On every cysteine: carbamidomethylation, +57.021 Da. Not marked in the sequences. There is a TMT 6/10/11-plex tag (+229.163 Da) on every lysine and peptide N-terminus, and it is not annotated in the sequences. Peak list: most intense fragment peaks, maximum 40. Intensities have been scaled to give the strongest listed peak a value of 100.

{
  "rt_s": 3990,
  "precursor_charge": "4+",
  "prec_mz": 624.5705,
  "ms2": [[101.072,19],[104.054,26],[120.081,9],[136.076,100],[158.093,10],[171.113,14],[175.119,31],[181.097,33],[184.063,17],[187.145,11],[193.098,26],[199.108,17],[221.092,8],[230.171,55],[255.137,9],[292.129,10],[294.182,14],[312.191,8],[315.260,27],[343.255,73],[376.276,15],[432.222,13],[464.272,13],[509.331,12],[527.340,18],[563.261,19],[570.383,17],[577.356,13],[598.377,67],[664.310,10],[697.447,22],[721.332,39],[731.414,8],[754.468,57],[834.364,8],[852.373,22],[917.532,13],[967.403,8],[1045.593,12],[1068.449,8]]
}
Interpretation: IPSAVGYQPTLATDMGTMQER, almost certain, 99%
Modified residues: only the fixed ones
Explained intensity: 90%
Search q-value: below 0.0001
Taxon: Mus musculus
Observed mass: 2494.253 Da
Stretches of unproven order: P2-S3, P9-A12, Q19-E20
Matched peaks: 101.072 [immonium Q]; 104.054 [immonium M]; 136.076 [immonium Y]; 158.093 [y(1)-NH3+]; 171.113 [internal AV]; 175.119 [y(1)+]; 181.097 [internal PT-H2O]; 193.098 [internal GY-CO]; 199.108 [internal PT]; 221.092 [internal GY]; 230.171 [cleaved tag]; 292.129 [internal YQ]; 294.182 [internal PTL-H2O]; 312.191 [internal PTL]; 315.260 [a(1)+]; 343.255 [b(1)+]; 432.222 [y(3)+]; 509.331 [b(3)-H2O+]; 527.340 [b(3)+]; 563.261 [y(4)+]; 570.383 [a(4)+]; 598.377 [b(4)+]; 664.310 [y(5)+]; 697.447 [b(5)+]; 721.332 [y(6)+]; 754.468 [b(6)+]; 834.364 [y(7)-H2O+]; 852.373 [y(7)+]; 917.532 [b(7)+]; 967.403 [y(8)+]; 1045.593 [b(8)+]; 1068.449 [y(9)+]

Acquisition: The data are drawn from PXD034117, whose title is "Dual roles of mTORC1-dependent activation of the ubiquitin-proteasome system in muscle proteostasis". Sample organism: Mus musculus. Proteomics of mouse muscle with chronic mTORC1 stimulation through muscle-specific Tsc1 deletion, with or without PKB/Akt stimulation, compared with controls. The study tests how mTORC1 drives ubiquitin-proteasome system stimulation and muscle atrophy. The sample: material: skeletal muscle. Proteins were cut into peptides with trypsin. Note that the instrument was Q Exactive HF.